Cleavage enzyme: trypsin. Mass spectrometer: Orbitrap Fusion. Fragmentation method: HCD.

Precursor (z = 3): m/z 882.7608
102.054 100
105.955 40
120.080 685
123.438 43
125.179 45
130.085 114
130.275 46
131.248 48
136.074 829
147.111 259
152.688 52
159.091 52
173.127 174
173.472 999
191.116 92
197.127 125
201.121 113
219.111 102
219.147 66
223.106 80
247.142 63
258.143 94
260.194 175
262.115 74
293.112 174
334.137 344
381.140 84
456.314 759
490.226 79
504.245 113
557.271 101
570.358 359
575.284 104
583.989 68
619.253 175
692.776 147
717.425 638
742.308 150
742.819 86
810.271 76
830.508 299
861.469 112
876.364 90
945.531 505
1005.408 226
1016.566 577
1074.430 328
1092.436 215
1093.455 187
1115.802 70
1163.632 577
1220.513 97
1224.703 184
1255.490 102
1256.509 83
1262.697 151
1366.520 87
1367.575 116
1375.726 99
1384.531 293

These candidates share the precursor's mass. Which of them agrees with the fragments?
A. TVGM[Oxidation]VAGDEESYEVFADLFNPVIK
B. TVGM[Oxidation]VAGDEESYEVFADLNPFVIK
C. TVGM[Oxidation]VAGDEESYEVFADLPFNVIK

TVGM[Oxidation]VAGDEESYEVFADLFNPVIK, listed as A. In terms of matched b and y ions, the counts are 19 for A, 17 for B and 17 for C.

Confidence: very strong
Matched peaks: 102.054 immonium E; 120.080 immonium F; 130.085 y1-NH3; 136.074 immonium Y; 147.111 y1; 173.127 a2; 191.116 int(FA-CO); 197.127 int(PV); 201.121 b2; 219.111 int(FA); 219.147 int(VF-CO); 247.142 int(VF); 258.143 b3; 260.194 y2; 262.115 int(FN); 293.112 int(YE); 334.137 int(FAD); 456.314 y4; 490.226 int(DLFN); 504.245 b5; 557.271 b6-H2O; 570.358 y5; 575.284 b6; 717.425 y6; 830.508 y7; 876.364 b9; 945.531 y8; 1005.408 b10; 1016.566 y9; 1074.430 b11-H2O; 1092.436 b11; 1163.632 y10; 1255.490 b12; 1262.697 y11; 1366.520 b13-H2O; 1384.531 b13